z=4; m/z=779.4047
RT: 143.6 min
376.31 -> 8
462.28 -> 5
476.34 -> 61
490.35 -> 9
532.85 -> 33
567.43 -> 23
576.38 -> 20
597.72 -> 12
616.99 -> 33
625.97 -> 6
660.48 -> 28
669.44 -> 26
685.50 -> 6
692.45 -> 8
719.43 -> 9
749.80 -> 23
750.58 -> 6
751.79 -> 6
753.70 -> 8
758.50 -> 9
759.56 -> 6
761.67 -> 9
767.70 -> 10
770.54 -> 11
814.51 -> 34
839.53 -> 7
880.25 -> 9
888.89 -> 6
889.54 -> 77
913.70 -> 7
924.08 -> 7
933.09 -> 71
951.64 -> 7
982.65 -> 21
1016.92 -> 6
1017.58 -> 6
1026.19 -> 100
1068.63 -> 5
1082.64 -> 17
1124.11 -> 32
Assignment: [TMT6plex]-LGATIEHISVSPAGDLFC[Carbamidomethyl]TSHSDNK[TMT6plex] [99%]
Modifications: a TMT 6/10/11-plex tag on the N-terminus, carbamidomethylation on C18 and a TMT 6/10/11-plex tag on K25
Formula: C129[13C]8H218N34[15N]2O44S
Theoretical neutral mass: 3113.5857 Da
Explained intensity: 69%
From protein: WD repeat-containing protein 75 (WDR75, Q8IWA0)
Location: 289-313
Measured neutral mass: 3113.590 Da
Interpreted peaks:
| m/z | ion |
|---|---|
| 376.31 | y1+ |
| 490.35 | y2+ |
| 692.45 | y4+ |
| 1017.58 | y7+ |
| 719.43 | y10++ |
| 889.54 | y14++ |
| 933.09 | y15++ |
| 982.65 | y16++ |
| 1026.19 | y17++ |
| 1082.64 | y18++ |
| 685.50 | b5+ |
| 814.51 | b6+ |
| 951.64 | b7+ |
| 476.34 | b7++ |
| 532.85 | b8++ |
| 576.38 | b9++ |
| 625.97 | b10++ |
| 669.44 | b11++ |
| 753.70 | b13++ |
| 839.53 | b15++ |
| 924.08 | y15-H2O++ |
| 1016.92 | y17-H2O++ |

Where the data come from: Sample organism: Homo sapiens. Sample details: run type: fraction series; strain: Jurkat; material: cells; health: T-cell acute lymphoblastic leukemia cell line; time: 4 hours; tmt channels: vehicle (DMSO) x3, ALV1 1 µM, ALV2 1 µM; fraction: 9. Digestion: trypsin. The measurements used Orbitrap Fusion Lumos as the mass spectrometer and CID for fragmentation. MS2 resolution: low (0.5 m/z tolerance).